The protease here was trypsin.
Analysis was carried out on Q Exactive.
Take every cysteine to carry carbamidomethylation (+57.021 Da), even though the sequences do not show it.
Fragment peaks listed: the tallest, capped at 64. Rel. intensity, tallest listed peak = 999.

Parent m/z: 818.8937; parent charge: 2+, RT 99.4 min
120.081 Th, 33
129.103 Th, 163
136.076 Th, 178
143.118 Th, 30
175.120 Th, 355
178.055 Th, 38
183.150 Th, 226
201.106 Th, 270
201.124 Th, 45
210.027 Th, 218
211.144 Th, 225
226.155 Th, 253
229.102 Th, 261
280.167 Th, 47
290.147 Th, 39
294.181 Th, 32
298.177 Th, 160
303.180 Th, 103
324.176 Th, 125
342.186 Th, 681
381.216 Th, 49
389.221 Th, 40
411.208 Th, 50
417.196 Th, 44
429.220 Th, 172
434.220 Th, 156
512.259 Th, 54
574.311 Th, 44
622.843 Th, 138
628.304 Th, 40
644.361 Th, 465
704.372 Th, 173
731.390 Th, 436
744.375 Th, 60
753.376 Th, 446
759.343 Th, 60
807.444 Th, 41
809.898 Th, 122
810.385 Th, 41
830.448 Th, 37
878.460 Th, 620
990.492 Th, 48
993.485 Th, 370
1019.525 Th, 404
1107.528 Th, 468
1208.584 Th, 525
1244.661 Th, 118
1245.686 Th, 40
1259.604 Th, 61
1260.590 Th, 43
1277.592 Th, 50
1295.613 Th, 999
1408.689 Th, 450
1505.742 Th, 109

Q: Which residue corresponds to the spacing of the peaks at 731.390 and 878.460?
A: A gap of 147.070 fits phenylalanine (F), residue mass 147.068.

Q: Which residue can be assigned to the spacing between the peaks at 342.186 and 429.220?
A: With a residue mass of 87.032, serine (S) matches the gap of 87.034.

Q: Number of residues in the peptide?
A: The peptide is 14 residues long.

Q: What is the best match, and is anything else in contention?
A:
* MPLSTNDFSPIMQR | 0.99

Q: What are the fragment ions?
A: 1295.613 = y(11), 342.186 = b(3), 878.460 = y(7), 1208.584 = y(10), 1107.528 = y(9), 644.361 = y(5), 1408.689 = y(12), 753.376 = y(13)²⁺, 731.390 = y(6), 993.485 = y(8), 175.120 = y(1), 201.106 = a(2), 229.102 = b(2), 183.150 = internal-PL-CO, 211.144 = internal-PL, 429.220 = b(4), 298.177 = internal-PLS, 434.220 = y(3), 324.176 = b(3)-H2O, 809.898 = precursor-H2O²⁺, 1505.742 = y(13), 303.180 = y(2), 744.375 = y(13)-H2O²⁺, 759.343 = b(7), 512.259 = b(5)-H2O, 1277.592 = y(11)-H2O, 411.208 = b(4)-H2O, 280.167 = internal-PLS-H2O, 201.124 = internal-LS, 417.196 = y(3)-NH3, 810.385 = precursor-NH3²⁺, 120.081 = imm F